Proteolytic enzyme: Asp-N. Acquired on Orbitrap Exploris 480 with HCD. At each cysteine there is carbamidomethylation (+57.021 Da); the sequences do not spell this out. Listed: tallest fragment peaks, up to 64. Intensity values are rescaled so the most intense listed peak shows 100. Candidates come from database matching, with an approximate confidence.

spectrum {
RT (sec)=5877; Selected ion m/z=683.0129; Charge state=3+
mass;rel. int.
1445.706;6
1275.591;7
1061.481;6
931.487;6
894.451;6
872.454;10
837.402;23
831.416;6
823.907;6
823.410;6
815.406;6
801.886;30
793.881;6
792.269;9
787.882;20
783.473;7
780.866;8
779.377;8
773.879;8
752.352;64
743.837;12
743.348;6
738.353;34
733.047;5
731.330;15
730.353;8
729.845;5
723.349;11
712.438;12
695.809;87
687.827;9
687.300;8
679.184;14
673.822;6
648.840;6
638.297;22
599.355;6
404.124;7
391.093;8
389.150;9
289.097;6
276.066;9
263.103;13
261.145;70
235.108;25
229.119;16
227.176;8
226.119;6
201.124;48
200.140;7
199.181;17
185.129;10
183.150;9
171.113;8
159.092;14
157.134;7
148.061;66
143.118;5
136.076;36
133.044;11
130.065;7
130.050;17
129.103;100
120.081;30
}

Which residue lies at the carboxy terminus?
Residue: glutamate (E).

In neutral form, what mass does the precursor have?
Using (m/z − 1.00728) × 3, the mass is 2046.017 Da.

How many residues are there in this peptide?
17 residues.

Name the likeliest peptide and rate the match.
DIKNKICQDCDLVALLE
Match probability: 99%

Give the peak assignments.
148.061: y1, 261.145: y2, 229.119: b2, 599.355: b5, 712.438: b6, 1275.591: b10, 638.297: b10^2, 695.809: b11^2, 752.352: b12^2, 801.886: b13^2, 837.402: b14^2, 130.050: y1-H2O, 687.300: b11-NH3^2, 743.348: b12-H2O^2, 743.837: b12-NH3^2, 201.124: a2, 143.118: VA-CO internal, 157.134: AL-CO internal, 171.113: VA internal, 185.129: AL internal, 199.181: LL-CO internal, 227.176: LL internal, 276.066: DC internal, 289.097: CQ internal, 389.150: CDL internal, 391.093: DCD internal, 404.124: CQD internal, 133.044: immonium C(cam)

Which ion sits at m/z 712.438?
m/z 712.438 = b6; the first 6 residues (DIKNKI), charge 1+.

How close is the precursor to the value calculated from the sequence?
The theoretical value, m/z 683.0115, yields a relative error of +2.1 ppm.

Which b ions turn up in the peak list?
b2, b5, b6, b10, b11, b12, b13 and b14.